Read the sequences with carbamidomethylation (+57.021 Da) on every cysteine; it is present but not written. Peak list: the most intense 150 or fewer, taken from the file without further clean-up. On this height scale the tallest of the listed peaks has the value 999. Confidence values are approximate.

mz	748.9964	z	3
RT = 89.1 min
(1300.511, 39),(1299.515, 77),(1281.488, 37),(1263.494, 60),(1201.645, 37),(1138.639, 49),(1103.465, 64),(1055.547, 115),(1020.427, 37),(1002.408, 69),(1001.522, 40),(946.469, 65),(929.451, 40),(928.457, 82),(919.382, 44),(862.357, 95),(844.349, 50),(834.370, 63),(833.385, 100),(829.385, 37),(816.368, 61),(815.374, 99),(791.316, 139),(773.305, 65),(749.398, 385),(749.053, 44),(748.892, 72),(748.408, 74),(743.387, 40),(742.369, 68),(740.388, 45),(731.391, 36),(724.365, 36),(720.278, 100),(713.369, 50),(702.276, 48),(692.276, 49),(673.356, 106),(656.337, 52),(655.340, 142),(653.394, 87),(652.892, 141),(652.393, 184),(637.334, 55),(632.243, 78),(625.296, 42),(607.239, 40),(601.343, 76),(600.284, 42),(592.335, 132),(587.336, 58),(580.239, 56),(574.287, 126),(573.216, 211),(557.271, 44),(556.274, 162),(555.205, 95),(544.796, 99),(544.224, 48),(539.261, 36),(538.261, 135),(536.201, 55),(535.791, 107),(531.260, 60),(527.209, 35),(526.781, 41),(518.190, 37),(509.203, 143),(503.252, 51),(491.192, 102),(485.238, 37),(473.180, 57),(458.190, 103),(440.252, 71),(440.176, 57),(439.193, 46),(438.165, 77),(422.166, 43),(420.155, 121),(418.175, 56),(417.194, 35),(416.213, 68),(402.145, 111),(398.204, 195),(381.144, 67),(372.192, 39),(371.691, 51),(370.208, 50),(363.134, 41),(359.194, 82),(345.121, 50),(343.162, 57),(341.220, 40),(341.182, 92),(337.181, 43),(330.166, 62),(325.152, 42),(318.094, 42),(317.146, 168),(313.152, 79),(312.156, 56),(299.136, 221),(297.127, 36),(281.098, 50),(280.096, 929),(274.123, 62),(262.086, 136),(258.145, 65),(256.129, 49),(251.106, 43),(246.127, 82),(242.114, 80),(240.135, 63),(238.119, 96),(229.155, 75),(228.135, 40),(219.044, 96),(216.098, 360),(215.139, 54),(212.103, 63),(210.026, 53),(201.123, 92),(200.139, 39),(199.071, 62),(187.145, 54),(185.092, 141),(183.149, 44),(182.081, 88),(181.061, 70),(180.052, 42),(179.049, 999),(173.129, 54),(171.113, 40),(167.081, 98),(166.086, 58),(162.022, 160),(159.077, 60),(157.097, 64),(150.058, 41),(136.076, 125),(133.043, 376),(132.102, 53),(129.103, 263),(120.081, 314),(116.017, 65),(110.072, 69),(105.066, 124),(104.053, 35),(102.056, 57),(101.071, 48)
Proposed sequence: SQTVSAVCLPSASDDFAAGTTC (very strong)
Modified residues: only the fixed ones
Molecular formula: C91H145N25O37S2
Monoisotopic mass: 2243.9675 Da
Error: -0.0 ppm
Matched intensity: 51%
Specificity: one end was not made by the enzyme
Stretches of unproven order: S1-Q2, P10-F16
Annotation: y(1) at 179.05 | y(2) at 280.10 | y(3) at 381.14 | y(4) at 438.17 | y(5) at 509.20 | y(6) at 580.24 | y(13) at 1299.52 | b(2) at 216.10 | b(3) at 317.15 | b(4) at 416.21 | b(5) at 503.25 | b(6) at 574.29 | b(7) at 673.36 | b(8) at 833.39 | b(9) at 946.47 | y(2)-H2O at 262.09 | y(3)-H2O at 363.13 | y(4)-H2O at 420.16 | y(5)-H2O at 491.19 | b(2)-NH3 at 199.07 | b(3)-H2O at 299.14 | b(4)-H2O at 398.20 | b(5)-H2O at 485.24 | b(6)-H2O at 556.27 | b(7)-H2O at 655.34 | b(8)-H2O at 815.37 | b(9)-H2O at 928.46 | int. PS-CO at 157.10 | int. SA at 159.08 | int. PS-H2O at 167.08 | int. AV at 171.11 | int. TV-CO at 173.13 | int. PS at 185.09 | int. TV at 201.12 | int. PSA-H2O at 238.12 | int. VSA-H2O at 240.14 | int. CL-CO at 246.13 | int. PSA at 256.13 | int. VSA at 258.15 | int. CL at 274.12 | int. SDD at 318.09 | int. PSAS at 343.16 | int. TVSA at 359.19 | int. SAVC at 418.18 | int. PSASD at 458.19 | int. PSASDD at 573.22 | Imm-Q at 101.07 | Imm-F at 120.08 | Imm-C(cam) at 133.04 | y(1) isotope at 180.05 | y(2) isotope at 281.10 | y(13) isotope at 1300.51

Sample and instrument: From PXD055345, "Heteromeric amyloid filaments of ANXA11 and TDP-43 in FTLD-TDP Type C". Material from Homo sapiens was analysed. Experimental condition: material: prefrontal cortex, sarkosyl-insoluble filament extract; clinical group: FTLD-TDP type C; extract: sarkosyl-insoluble, chymotrypsin digest; fraction: 3. The protease here was chymotrypsin. The measurements used Q Exactive Plus as the mass spectrometer and HCD for fragmentation.